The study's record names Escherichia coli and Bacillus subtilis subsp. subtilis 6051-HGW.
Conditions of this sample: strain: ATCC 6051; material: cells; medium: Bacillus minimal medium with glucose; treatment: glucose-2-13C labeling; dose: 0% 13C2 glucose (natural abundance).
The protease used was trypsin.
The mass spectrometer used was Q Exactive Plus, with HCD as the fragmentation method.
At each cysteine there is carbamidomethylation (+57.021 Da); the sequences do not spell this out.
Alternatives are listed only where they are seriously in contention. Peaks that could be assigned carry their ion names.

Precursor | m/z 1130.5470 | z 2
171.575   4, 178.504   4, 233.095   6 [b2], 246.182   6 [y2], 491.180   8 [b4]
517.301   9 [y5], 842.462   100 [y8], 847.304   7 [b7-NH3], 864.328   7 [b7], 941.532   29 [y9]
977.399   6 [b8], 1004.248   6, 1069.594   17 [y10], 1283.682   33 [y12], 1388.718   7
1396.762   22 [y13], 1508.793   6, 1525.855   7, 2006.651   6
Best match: MTEEMNQIDVQVPEVGDVVK
Confidence: 90%
Other candidates: none close
Chemical formula: C95H158N24O35S2 | Mass error: +1.4 ppm | Intensity explained: 86% | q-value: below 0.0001 | Neutral mass: 2259.079 Da | Order not shown by the fragments: M1-T2, M5-Q7, D9-V10, P13-V15, G16-V18, V19-K20